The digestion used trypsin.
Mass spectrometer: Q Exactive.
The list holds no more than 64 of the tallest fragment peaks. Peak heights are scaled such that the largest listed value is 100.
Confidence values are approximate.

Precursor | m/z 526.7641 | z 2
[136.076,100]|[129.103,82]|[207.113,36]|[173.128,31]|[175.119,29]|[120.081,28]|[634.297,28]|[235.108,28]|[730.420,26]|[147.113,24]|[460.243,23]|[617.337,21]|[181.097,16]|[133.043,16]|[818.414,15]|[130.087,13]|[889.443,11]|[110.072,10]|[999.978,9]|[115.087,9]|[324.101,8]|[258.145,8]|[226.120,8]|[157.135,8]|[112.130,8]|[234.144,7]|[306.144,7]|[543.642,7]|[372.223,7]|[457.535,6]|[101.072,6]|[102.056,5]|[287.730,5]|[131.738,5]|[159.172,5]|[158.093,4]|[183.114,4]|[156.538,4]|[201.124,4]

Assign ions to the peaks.
102.06	Imm-E
133.04	Imm-C(cam)
136.08	Imm-Y
158.09	y1-NH3+
175.12	y1+
207.11	a2+
235.11	b2+
306.14	b3+
634.30	y5+
818.41	y7+
889.44	y8+

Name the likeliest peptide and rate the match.
YAALC[+57.0215]EAVR (high)

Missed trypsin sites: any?
No.

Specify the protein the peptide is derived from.
CRISPR-associated endonuclease Cas9 (csn1, S6A330, Treponema pedis), residues 929 to 937.